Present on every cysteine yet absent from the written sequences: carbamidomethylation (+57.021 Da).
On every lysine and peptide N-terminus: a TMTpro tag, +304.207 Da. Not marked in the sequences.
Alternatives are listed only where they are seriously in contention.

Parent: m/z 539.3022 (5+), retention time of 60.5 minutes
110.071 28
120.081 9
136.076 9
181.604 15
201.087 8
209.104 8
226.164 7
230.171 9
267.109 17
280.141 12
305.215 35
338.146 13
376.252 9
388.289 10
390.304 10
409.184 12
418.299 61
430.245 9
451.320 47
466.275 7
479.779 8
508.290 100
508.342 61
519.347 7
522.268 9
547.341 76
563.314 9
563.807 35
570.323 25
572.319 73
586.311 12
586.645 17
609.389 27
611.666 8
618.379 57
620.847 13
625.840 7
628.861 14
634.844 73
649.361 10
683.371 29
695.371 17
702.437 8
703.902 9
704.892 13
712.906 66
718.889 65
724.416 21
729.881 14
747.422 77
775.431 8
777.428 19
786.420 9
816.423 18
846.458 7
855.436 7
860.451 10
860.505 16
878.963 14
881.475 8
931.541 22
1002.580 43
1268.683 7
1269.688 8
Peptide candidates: {"LEAELAAHEPAIQGVLDTGK with a sodium ion in place of a proton (+21.982 Da); the site is not settled": "fairly confident, 90%"}
Fragment ions: y7++ (508.29), b4 (747.42), b2 (547.34), b9++ (634.84), y8++ (572.32), y11++ (712.91), b11++ (718.89), b1 (418.30), y2 (508.34), b3 (618.38), y1 (451.32), b7 (1002.58), whole tag (305.22), y8-NH3++ (563.81), b10++ (683.37), immonium H (110.07), y3 (609.39), b8++ (570.32), b6 (931.54), y12++ (777.43), HE internal (267.11), b5 (860.51), y9++ (628.86), AHE internal (338.15), AAH internal (280.14), AAHE internal (409.18), y16+++ (649.36), a1 (390.30), y5++ (430.25), y11-H2O++ (703.90), y8-H2O++ (563.31), y6++ (479.78), b12++ (775.43), b9 isotope (1269.69), y14++ (881.48), AH internal (209.10), y15+++ (611.67), EA internal (201.09), y1++ (226.16), b9-H2O++ (625.84), a2 (519.35), b9 (1268.68)

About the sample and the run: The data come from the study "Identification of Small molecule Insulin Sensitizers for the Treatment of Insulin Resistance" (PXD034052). This sample is of Mus musculus origin. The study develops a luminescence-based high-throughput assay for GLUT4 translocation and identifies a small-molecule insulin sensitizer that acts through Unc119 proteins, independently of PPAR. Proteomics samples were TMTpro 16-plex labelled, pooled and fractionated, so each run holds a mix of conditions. Sample details: multiplex: pooled TMTpro-16plex channels of mixed experimental conditions. The protease here was trypsin. Acquisition: HCD on Orbitrap Eclipse.